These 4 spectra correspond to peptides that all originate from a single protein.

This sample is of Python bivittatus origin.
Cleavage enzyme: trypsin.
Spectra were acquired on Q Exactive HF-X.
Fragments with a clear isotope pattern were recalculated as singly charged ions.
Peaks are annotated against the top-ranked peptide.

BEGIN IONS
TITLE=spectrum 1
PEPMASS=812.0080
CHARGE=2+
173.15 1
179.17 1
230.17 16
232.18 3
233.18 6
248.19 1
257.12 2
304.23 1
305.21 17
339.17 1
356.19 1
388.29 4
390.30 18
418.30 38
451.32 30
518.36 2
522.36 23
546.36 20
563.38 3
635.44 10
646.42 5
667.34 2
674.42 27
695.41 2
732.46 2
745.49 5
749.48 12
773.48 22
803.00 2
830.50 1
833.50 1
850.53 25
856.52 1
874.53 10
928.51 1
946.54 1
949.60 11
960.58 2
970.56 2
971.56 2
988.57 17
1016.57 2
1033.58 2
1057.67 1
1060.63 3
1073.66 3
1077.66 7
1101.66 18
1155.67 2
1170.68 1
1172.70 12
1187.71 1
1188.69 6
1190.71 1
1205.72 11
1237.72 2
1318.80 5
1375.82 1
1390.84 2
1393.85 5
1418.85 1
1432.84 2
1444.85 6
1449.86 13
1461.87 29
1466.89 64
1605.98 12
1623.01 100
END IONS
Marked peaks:
257.12,QQ internal
305.21,tag ion
356.19,QQV internal
390.30,a1
418.30,b1
451.32,y1
518.36,a2
522.36,y2
546.36,b2
635.44,y3
646.42,a3
674.42,b3
732.46,y4-NH3
745.49,a4
749.48,y4
773.48,b4
803.00,precursor-H2O²⁺
833.50,y5-NH3
850.53,y5
856.52,b5-H2O
874.53,b5
949.60,y6
960.58,a6
970.56,b6-H2O
971.56,b6-NH3
988.57,b6
1060.63,y7-NH3
1073.66,a7
1077.66,y7
1101.66,b7
1155.67,b8-NH3
1172.70,b8
1187.71,y8-H2O
1188.69,y8-NH3
1205.72,y8
1623.01,precursor
Leading candidate: [TMTpro]-IQQVTNLAK[TMTpro] (confidence 99%)

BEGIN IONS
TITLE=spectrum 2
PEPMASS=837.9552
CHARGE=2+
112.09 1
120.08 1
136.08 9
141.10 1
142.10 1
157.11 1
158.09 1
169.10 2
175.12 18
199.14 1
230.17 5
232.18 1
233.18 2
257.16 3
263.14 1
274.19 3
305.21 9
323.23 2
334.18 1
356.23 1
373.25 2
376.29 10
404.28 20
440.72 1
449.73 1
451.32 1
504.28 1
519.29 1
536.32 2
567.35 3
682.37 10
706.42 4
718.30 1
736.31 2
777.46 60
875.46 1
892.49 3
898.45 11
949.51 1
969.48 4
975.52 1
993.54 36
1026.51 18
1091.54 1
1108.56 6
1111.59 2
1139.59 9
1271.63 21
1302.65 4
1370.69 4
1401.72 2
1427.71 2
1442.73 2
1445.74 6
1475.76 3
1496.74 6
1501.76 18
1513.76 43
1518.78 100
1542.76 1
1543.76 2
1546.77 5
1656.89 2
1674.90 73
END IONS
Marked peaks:
112.09,imm(R-NH3)
136.08,imm(Y)
157.11,y1-H2O
158.09,y1-NH3
175.12,y1
199.14,VV internal
257.16,y2-NH3
263.14,YV internal
274.19,y2
305.21,tag ion
334.18,GLY internal
356.23,y3-NH3
373.25,y3
376.29,a1
404.28,b1
519.29,y4-NH3
536.32,y4
567.35,b2
682.37,b3
706.42,y6
777.46,y7
875.46,y8-NH3
892.49,y8
898.45,b5
969.48,b6
975.52,y9-H2O
993.54,y9
1026.51,b7
1091.54,y10-NH3
1108.56,y10
1111.59,a8
1139.59,b8
1271.63,y11
1302.65,b9
1401.72,b10
1674.90,precursor
Leading candidate: [TMTpro]-VYDTDAGLYVVR (confidence 99%)

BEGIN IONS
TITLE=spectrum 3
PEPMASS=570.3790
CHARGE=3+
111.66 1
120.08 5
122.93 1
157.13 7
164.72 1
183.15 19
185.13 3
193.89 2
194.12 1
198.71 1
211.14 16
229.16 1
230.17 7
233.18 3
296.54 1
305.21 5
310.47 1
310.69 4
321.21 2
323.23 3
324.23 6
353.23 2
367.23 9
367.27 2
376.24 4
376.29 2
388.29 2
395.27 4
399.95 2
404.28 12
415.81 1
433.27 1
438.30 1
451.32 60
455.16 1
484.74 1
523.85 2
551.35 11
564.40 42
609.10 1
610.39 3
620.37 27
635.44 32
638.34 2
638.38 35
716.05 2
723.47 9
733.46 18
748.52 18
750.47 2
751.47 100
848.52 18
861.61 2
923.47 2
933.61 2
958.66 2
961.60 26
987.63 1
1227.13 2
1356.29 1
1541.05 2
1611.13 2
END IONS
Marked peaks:
120.08,imm(F)
157.13,LA-CO internal
183.15,LP-CO internal
185.13,LA internal
211.14,LP internal
305.21,tag ion
324.23,LPI internal
376.29,a1
395.27,PILA internal
404.28,b1
451.32,y1
551.35,b2
564.40,y2
610.39,a3
620.37,b3-H2O
635.44,y3
638.38,b3
723.47,a4
733.46,b4-H2O
748.52,y4
751.47,b4
848.52,b5
861.61,y5
933.61,a6
958.66,y6
961.60,b6
Leading candidate: [TMTpro]-VFSLPILAIK[TMTpro] (confidence 99%)

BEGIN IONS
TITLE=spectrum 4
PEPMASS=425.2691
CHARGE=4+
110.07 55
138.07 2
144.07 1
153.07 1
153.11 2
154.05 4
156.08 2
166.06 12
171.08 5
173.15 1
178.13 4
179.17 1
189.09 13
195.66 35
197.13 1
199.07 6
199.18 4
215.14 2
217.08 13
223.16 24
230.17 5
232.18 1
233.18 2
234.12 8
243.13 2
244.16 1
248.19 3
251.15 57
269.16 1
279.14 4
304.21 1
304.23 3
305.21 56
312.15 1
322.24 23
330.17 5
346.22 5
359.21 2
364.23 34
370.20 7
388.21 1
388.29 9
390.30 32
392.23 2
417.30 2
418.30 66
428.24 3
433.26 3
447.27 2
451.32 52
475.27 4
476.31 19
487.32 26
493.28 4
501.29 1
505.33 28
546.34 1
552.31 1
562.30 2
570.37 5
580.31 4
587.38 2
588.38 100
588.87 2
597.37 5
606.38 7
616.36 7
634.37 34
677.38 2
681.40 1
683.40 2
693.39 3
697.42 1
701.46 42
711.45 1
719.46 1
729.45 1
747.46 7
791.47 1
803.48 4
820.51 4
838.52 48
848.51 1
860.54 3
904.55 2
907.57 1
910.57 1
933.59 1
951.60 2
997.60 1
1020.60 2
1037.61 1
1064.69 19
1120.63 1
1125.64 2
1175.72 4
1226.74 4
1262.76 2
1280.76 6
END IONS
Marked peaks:
110.07,imm(H)
189.09,SE-CO internal
199.07,SE-H2O internal
215.14,EL-CO internal
217.08,SE internal
223.16,IH-CO internal
243.13,EL internal
251.15,IH internal
305.21,tag ion
312.15,SEL-H2O internal
330.17,SEL internal
364.23,LIH internal
388.21,HLH internal
390.30,a1
418.30,b1
451.32,y1
476.31,y5²⁺
487.32,b2-H2O
493.28,ELIH internal
501.29,IHLH internal
505.33,b2
570.37,y2-H2O
588.38,y2
597.37,y7²⁺
606.38,a3
616.36,b3-H2O
634.37,b3
701.46,y3
719.46,a4
729.45,b4-H2O
747.46,b4
820.51,y4-H2O
838.52,y4
860.54,b5
951.60,y5
997.60,b6
1064.69,y6
1175.72,y7-H2O
1262.76,y8-H2O
1280.76,y8
Leading candidate: [TMTpro]-ISELIHLHK[TMTpro] (confidence 99%)

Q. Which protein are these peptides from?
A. LOW QUALITY PROTEIN: coiled-coil domain-containing protein 141 (CCDC141, A0A9F2N2T5).